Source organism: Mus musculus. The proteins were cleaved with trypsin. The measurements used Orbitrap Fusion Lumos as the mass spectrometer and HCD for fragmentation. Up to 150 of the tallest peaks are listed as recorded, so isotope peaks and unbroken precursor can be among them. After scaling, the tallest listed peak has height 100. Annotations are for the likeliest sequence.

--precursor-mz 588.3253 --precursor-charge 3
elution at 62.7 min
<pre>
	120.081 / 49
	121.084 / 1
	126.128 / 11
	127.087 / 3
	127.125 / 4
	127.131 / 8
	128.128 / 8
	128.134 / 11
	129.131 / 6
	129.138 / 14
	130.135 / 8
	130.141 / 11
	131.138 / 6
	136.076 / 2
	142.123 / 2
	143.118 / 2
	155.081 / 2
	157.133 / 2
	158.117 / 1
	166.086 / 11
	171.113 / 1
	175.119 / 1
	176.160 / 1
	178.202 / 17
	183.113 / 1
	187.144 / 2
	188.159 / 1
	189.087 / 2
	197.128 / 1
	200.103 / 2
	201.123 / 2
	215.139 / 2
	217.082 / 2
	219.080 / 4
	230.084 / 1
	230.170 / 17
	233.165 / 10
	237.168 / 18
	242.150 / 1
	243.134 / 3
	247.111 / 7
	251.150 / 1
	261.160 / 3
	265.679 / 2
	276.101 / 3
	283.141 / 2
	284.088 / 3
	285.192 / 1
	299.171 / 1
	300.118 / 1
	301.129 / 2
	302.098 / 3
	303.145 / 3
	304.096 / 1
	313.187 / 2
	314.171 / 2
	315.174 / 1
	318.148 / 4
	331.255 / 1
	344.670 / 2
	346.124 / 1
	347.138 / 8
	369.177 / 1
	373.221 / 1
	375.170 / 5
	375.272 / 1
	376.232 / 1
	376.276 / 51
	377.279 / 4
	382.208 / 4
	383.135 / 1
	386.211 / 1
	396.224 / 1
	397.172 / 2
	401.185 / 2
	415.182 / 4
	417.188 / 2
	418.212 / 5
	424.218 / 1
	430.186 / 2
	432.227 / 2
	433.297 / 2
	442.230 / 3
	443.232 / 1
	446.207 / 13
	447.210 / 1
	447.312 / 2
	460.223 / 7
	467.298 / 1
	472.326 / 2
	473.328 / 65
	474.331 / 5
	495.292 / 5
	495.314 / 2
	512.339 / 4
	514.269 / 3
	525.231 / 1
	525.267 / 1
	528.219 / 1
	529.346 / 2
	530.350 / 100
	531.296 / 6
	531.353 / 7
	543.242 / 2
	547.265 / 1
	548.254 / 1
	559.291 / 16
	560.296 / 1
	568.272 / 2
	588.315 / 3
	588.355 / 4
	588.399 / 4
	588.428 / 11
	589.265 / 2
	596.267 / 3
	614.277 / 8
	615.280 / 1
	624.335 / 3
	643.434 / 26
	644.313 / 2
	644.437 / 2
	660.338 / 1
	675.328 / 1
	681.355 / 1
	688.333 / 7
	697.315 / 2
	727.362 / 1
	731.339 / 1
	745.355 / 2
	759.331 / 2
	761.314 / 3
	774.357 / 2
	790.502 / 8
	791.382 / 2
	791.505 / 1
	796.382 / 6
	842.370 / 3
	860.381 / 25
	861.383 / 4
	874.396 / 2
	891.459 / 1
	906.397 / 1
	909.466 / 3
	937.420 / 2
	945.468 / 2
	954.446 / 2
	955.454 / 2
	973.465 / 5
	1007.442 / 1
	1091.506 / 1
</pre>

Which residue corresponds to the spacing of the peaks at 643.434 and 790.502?
With a residue mass of 147.068, phenylalanine (F) matches the gap of 147.068.

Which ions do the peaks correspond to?
* 376.276 = y1 +K(+229.16)
* 473.328 = y2 +P
* 237.168 = y2++
* 530.350 = y3 +G
* 265.679 = y3++
* 643.434 = y4 +I
* 790.502 = y5 +F
* 247.111 = b2 +VM(+15.99)
* 318.148 = b3 +A
* 375.170 = b4 +G
* 446.207 = b5 +A
* 559.291 = b6 +L
* 688.333 = b7 +E
* 745.355 = b8 +G
* 860.381 = b9 +D
* 973.465 = b10 +L
* 512.339 = y3-H2O
* 183.113 = b2-CH4SO
* 382.208 = b5-CH4SO
* 495.292 = b6-CH4SO
* 624.335 = b7-CH4SO
* 681.355 = b8-CH4SO
* 796.382 = b9-CH4SO
* 842.370 = b9-H2O
* 909.466 = b10-CH4SO
* 955.454 = b10-H2O
* 418.212 = a5
* 531.296 = a6
* 660.338 = a7
* 945.468 = a10
* 127.087 = int(GP-CO)
* 143.118 = int(IG-CO)
* 155.081 = int(GP)
* 171.113 = int(IG)
* 200.103 = int(AGA)
* 215.139 = int(LE-CO)
* 219.080 = int(M(+15.99)A)
* 233.165 = int(LF-CO)
* 242.150 = int(GAL)
* 243.134 = int(LE)
* 261.160 = int(LF)
* 276.101 = int(M(+15.99)AG)
* 284.088 = int(EGD-H2O)
* 302.098 = int(EGD)
* 313.187 = int(AGAL)
* 314.171 = int(ALE)
* 347.138 = int(M(+15.99)AGA)
* 415.182 = int(LEGD)
* 120.081 = imm(F)
* 230.170 = whole tag
* 126.128 = reporter ion
* 127.125 = reporter ion
* 127.131 = reporter ion
* 128.128 = reporter ion
* 128.134 = reporter ion
* 129.131 = reporter ion
* 129.138 = reporter ion
* 130.135 = reporter ion
* 130.141 = reporter ion
* 131.138 = reporter ion
* 121.084 = imm(F) isotope
* 377.279 = y1 isotope
* 447.210 = b5 isotope
* 474.331 = y2 isotope
* 531.353 = y3 isotope
* 560.296 = b6 isotope
* 644.437 = y4 isotope
* 791.505 = y5 isotope
* 861.383 = b9 isotope

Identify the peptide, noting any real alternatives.
  VM(+15.99)AGALEGDLFIGPK(+229.16) - fairly confident